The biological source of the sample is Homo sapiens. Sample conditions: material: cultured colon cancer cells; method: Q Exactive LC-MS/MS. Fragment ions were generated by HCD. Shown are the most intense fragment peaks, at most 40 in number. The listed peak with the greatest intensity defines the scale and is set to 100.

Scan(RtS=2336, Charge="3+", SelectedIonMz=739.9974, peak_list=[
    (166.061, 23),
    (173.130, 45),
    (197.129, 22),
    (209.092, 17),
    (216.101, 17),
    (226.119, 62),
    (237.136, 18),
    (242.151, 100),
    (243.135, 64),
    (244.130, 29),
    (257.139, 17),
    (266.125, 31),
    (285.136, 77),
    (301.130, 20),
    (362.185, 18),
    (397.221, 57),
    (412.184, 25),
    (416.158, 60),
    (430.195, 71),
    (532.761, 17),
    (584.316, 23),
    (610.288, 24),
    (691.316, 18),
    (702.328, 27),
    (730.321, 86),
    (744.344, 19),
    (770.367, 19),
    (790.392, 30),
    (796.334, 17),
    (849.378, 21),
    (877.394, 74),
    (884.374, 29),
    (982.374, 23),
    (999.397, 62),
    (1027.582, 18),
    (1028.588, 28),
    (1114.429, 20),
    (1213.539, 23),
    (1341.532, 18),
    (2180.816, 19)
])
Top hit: ADKDYHFKVDN(deam)DENEHQL
P(correct): 80%
Alternatives: ADKDYHFKVDNDEN(deam)EHQL, 10%
The fragments leave the site open.
Species: Homo sapiens | Precursor neutral mass: 2216.970 Da
Peak identities (best match): y3+ at 397.221 | y7+ at 884.374 | y8+ at 999.397 | y9+ at 1114.429 | b4+ at 430.195 | b6+ at 730.321 | b7+ at 877.394 | b10++ at 610.288 | y2-H2O+ at 242.151 | y2-NH3+ at 243.135 | y8-NH3+ at 982.374 | b4-H2O+ at 412.184 | int. DYH at 416.158